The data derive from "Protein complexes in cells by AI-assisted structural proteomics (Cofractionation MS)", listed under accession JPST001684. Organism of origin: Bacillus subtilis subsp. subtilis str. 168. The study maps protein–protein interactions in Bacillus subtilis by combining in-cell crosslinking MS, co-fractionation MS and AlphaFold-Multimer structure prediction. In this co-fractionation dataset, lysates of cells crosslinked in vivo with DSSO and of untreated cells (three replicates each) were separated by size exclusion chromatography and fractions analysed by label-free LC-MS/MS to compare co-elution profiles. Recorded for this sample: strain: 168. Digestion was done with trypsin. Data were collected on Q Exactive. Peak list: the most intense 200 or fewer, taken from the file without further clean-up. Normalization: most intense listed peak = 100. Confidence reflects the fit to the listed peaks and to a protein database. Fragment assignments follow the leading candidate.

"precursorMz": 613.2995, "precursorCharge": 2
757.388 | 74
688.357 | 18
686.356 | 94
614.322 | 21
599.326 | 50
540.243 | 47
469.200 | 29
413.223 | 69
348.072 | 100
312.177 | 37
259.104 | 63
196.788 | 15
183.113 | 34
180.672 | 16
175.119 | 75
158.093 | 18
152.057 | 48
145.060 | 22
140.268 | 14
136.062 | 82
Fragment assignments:
ion	m/z
y1	175.119
y2	312.177
y3	413.223
y5	599.326
y6	686.356
y7	757.388
b5	469.200
b6	540.243
y1-NH3	158.093
a2	183.113
int SG	145.060
int SGN	259.104
Top hit: [Gln->pyro-Glu]-QVSGNASSVTHR
Certainty: 99%
Close rivals: -
Modified residues: cyclisation to pyroglutamate on the N-terminus | Elemental formula: C49H80N18O19 | Calculated monoisotopic mass: 1224.5847 Da | Mass error: -0.2 ppm | Matched intensity: 66% | Backbone bonds with an ion: 6 of 11 | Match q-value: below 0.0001 | Species: Bacillus subtilis | Observed mass: 1224.584 Da